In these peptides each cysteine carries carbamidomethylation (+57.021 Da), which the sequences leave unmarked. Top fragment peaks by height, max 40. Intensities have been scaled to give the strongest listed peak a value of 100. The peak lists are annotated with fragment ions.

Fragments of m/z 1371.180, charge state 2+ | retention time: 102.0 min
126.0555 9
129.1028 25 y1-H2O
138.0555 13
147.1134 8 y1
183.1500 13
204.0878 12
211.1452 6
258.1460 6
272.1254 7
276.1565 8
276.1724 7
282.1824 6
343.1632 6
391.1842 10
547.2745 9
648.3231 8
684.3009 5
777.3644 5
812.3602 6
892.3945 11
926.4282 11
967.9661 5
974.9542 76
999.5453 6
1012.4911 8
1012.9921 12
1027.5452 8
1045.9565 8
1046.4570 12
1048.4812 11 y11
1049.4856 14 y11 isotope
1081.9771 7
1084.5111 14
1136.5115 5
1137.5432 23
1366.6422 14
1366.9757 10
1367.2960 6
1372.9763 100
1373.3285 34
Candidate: INHLGHSGYLNTVTVSPDGSLCASGGK
Assignment confidence: 0.60
Alternatives: M[+15.9949]EIMFQELVSSERRNVQLVCEK 0.15
Another sequence also explains some of the peaks.
Likely interfering peptide: FKAPETTATGNDASTTGTTVAPIAEEEDEEGVDETGVDEK, 3+, precursor 1371.30. Ions: 276.16 is y2; 276.17 is b2; 391.18 is y3; 547.27 is y5; 648.32 is y6; 777.36 is y7; 892.39 is y8

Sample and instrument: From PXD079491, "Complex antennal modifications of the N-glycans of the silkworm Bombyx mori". The sample was obtained from Bombyx mori. The sample: extract: HILIC glycopeptide enrichment, trypsin in-solution digest. Proteins were subjected to digestion with trypsin. Setup: Q Exactive HF, HCD.